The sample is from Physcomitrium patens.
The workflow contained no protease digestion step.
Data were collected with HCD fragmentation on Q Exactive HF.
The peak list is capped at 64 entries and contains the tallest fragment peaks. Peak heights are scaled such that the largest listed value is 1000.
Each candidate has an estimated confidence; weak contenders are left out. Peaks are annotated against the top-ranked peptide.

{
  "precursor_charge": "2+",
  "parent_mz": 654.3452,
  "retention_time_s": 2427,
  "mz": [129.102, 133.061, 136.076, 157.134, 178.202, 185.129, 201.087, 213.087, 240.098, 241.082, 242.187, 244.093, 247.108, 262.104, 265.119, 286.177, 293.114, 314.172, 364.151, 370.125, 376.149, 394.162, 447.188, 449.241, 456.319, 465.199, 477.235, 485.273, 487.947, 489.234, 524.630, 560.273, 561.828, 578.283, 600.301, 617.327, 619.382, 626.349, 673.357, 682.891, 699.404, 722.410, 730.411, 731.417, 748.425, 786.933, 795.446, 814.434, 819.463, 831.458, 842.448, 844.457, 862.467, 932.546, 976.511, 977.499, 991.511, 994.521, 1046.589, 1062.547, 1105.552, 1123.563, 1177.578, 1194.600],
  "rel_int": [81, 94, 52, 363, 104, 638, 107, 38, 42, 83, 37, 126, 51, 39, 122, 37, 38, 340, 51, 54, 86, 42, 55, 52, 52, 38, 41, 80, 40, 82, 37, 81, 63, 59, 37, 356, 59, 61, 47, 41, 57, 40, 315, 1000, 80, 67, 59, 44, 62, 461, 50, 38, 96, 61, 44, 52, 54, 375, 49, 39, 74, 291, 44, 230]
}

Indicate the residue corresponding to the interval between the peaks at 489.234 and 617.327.
Measured gap 128.093 versus residue mass 128.095: a match to lysine (K).

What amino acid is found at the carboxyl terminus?
G = glycine.

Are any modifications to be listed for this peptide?
No, there is none to report.

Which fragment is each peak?
mz,ion
133.061,y2
136.076,Y immonium
157.134,a2
185.129,b2
201.087,AE internal
242.187,IK internal
244.093,y3-H2O
247.108,YT-H2O internal
262.104,y3
265.119,YT internal
286.177,a3
293.114,EY internal
314.172,b3
364.151,AEY internal
376.149,y4
394.162,EYT internal
449.241,a4
456.319,TIKI internal
465.199,AEYT internal
477.235,b4
485.273,KINE internal
489.234,y5
560.273,b5-H2O
578.283,b5
600.301,y6-NH3
617.327,y6
673.357,b6-H2O
730.411,y7
814.434,y8-NH3
819.463,b7
831.458,y8
932.546,b8
976.511,y9-H2O
977.499,y9-NH3
994.521,y9
1046.589,b9
1105.552,y10-H2O
1123.563,y10
1177.578,y11-NH3
1194.600,y11

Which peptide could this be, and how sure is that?
IAEYTIKINEGG, very high, 99%

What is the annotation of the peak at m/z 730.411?
m/z 730.411, ion y7, the last 7 residues (IKINEGG), charge 1+.

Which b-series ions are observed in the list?
b2, b3, b4, b5, b7, b8 and b9.

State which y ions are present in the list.
y2, y3, y4, y5, y6, y7, y8, y9, y10 and y11.

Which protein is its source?
Uncharacterized protein (LOC112291799, A0A2K1JIX3), residues 75 to 86.